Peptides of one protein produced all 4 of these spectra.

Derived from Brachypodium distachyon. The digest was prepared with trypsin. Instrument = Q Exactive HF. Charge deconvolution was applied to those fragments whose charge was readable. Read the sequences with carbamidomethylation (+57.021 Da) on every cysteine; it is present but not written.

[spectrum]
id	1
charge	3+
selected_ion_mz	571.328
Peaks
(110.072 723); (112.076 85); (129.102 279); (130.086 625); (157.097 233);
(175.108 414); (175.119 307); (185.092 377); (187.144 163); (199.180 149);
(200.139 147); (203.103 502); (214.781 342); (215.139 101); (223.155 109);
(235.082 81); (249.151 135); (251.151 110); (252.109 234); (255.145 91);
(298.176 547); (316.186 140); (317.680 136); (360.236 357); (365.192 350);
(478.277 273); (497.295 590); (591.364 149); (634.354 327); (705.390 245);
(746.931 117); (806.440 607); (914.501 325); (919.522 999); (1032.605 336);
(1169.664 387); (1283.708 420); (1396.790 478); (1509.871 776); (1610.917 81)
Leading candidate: TTLLNHILTAHHGKR (very high, 99%)
Assigned peaks:
  175.12 y1
  360.24 y3
  497.30 y4
  249.15 y4(2+)
  634.35 y5
  317.68 y5(2+)
  705.39 y6
  806.44 y7
  919.52 y8
  1032.61 y9
  1169.66 y10
  1283.71 y11
  1396.79 y12
  1509.87 y13
  1610.92 y14
  203.10 b2
  316.19 b3
  746.93 y13-17(2+)
  185.09 b2-18
  298.18 b3-18
  175.11 a2
  187.14 internal TL-28
  215.14 internal TL
  223.16 internal HI-28
  251.15 internal HI
  252.11 internal NH
  365.19 internal LNH
  478.28 internal LLNH
  110.07 Imm-H

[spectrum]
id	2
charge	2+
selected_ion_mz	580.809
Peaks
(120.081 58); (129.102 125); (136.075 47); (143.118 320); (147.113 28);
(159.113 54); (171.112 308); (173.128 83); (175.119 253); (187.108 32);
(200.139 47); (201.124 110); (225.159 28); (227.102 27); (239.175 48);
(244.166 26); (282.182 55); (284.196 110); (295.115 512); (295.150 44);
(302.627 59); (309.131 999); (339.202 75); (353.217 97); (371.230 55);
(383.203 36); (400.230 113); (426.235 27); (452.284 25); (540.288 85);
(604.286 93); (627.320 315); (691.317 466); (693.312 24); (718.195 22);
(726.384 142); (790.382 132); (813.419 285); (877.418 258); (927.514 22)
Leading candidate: GLLSVSGM(+15.99)PQR (very high, 99%)
Assigned peaks:
  175.12 y1
  400.23 y3
  604.29 y5
  691.32 y6
  790.38 y7
  877.42 y8
  171.11 b2
  284.20 b3
  371.23 b4
  383.20 y3-17
  540.29 y5-64
  627.32 y6-64
  726.38 y7-64
  813.42 y8-64
  353.22 b4-18
  452.28 b5-18
  143.12 a2
  159.11 internal SV-28
  173.13 internal LS-28
  187.11 internal SV
  201.12 internal LS

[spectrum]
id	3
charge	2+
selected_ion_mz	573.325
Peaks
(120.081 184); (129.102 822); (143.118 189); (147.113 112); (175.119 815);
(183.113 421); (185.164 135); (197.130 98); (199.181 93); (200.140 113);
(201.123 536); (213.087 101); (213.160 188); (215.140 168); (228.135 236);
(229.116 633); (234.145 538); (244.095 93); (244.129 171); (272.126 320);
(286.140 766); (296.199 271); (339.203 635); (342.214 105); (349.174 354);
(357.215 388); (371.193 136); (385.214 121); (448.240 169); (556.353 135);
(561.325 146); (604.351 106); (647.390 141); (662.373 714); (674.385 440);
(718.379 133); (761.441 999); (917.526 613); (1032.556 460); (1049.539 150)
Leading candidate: LDGVVTLVDSK (very high, 99%)
Assigned peaks:
  147.11 y1
  234.15 y2
  349.17 y3
  448.24 y4
  561.33 y5
  662.37 y6
  761.44 y7
  917.53 y9
  1032.56 y10
  229.12 b2
  286.14 b3
  385.21 b4
  129.10 y1-18
  201.12 a2
  357.22 a4
  185.16 internal LV-28
  197.13 internal TL-18
  213.16 internal LV
  215.14 internal TL
  272.13 internal DGV
  371.19 internal DGVV

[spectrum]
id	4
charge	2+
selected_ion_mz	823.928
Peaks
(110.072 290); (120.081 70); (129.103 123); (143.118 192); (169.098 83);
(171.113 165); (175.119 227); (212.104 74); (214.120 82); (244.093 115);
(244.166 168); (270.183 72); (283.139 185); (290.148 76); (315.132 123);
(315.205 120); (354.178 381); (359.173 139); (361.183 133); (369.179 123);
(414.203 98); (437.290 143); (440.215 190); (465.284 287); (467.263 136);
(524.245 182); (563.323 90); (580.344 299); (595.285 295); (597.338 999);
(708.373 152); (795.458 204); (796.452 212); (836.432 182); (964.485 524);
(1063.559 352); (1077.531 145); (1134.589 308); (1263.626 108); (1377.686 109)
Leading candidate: GIVNEAVQQIAYADR (very high, 99%)
Assigned peaks:
  175.12 y1
  290.15 y2
  361.18 y3
  524.25 y4
  595.29 y5
  708.37 y6
  836.43 y7
  964.49 y8
  1063.56 y9
  1134.59 y10
  1263.63 y11
  1377.69 y12
  171.11 b2
  270.18 b3
  143.12 a2
  315.13 internal NEA

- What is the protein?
  CobW C-terminal domain-containing protein (LOC100836558, I1IDJ6).

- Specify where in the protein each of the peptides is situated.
  TTLLNHILTAHHGKR (100-114), LDGVVTLVDSK (205-215), GIVNEAVQQIAYADR (228-242), GLLSVSGMPQR (379-389).

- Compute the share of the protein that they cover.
  Coverage 12% (52/440 residues).